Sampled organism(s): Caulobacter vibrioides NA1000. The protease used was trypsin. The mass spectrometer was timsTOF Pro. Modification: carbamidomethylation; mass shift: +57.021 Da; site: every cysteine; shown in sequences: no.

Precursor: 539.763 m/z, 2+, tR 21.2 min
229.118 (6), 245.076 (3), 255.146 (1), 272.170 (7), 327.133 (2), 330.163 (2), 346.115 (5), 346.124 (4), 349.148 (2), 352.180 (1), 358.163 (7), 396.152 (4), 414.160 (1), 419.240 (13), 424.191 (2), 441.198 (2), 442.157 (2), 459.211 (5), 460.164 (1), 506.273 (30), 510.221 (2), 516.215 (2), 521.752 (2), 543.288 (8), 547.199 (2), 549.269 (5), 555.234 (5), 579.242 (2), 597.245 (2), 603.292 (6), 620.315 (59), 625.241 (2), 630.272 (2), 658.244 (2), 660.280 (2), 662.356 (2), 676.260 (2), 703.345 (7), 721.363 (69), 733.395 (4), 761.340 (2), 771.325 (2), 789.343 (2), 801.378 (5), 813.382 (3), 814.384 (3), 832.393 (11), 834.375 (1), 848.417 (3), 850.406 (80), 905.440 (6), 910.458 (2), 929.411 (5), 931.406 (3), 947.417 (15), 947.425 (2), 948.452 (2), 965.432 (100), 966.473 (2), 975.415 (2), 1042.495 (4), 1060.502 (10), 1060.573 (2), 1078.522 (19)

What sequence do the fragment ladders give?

For precursor m/z 539.763 and charge 2+: neutral mass 1077.511 Da.

The y ladder begins at 19.018 (water plus a proton) and is read from the C-terminus:
y2 272.170: +253.152 = a gap, perhaps P + R
y3 419.240: +147.070 = F
y4 506.273: +87.033 = S
y5 620.315: +114.042 = N
y6 721.363: +101.048 = T
y7 850.406: +129.043 = E
y8 965.432: +115.026 = D
Interval from the last y ion to the full peptide (MH+): 113.09 = L/I

b ladder from the N-terminus, baseline proton = 1.007:
b2 229.118: +228.111 = a gap, perhaps D + L/I, or E + V, or M + P
b3 358.163: +129.045 = E
b4 459.211: +101.048 = T
b6 660.280: +201.069 = a gap, perhaps N + S
MH+ less water exceeds the last b ion by 400.23, corresponding to residues not identified by this step

These steps get as far as LDETNSF[gap 253.152], leaving the gaps open. Mass does not tell L from I, so L stands for either.

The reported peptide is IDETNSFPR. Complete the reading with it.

- PR: calculated 253.154, observed 253.152
Total: 1077.509 Da calculated, 1077.511 Da from the precursor.

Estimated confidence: 0.99
Matched peaks: 272.170 y2 | 419.240 y3 | 506.273 y4 | 620.315 y5 | 721.363 y6 | 850.406 y7 | 965.432 y8 | 229.118 b2 | 358.163 b3 | 459.211 b4 | 660.280 b6 | 255.146 y2-NH3 | 603.292 y5-NH3 | 703.345 y6-H2O | 352.180 y6-H2O++ | 832.393 y7-H2O | 947.425 y8-H2O | 441.198 b4-H2O | 789.343 b7-H2O | 330.163 a3 | 1078.522 precursor | 245.076 int(DE) | 346.124 int(DET) | 349.148 int(NSF) | 460.164 int(DETN)